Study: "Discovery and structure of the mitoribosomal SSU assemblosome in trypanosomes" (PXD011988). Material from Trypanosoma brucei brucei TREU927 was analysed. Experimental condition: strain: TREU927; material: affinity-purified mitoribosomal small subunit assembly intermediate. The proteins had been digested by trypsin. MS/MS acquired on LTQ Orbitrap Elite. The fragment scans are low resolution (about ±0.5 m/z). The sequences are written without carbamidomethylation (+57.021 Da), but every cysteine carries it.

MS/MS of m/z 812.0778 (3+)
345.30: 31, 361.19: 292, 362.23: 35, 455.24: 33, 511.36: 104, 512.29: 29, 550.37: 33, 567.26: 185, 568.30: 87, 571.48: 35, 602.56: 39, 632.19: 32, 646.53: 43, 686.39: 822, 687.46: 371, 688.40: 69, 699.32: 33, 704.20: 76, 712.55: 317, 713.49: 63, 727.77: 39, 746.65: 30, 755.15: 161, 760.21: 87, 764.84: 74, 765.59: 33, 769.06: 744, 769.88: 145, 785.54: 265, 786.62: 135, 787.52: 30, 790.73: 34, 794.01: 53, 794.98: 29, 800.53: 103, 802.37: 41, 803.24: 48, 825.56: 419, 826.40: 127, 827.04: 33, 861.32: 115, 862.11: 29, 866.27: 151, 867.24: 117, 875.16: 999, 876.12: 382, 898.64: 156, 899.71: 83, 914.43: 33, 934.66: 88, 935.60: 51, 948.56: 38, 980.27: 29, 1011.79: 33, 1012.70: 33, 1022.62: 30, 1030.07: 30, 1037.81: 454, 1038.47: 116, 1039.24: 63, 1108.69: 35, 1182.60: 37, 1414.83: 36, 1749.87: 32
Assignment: RVSSHPAGGGN[Deamidated]GGSSNLLVPLDWR
How sure: 80%
Fragment ions: b19^2 at 875.16; y5 at 686.39; b17^2 at 769.06; b22^2 at 1037.81; b18^2 at 825.56; y5 M+1 at 687.46; b16^2 at 712.55; y2 at 361.19; y6 at 785.54; b5 at 567.26; y7 at 898.64; y6 M+1 at 786.62; b11^2 at 511.36; y19^2 at 934.66; y23^3 or b17-18^2 at 760.21; y7 M+1 at 899.71; y14^2 at 764.84; y9-17 at 1108.69; y2 M+1 at 362.23; b5-17 at 550.37; y8 at 1011.79; b20-18^2 at 914.43; b21^2 at 980.27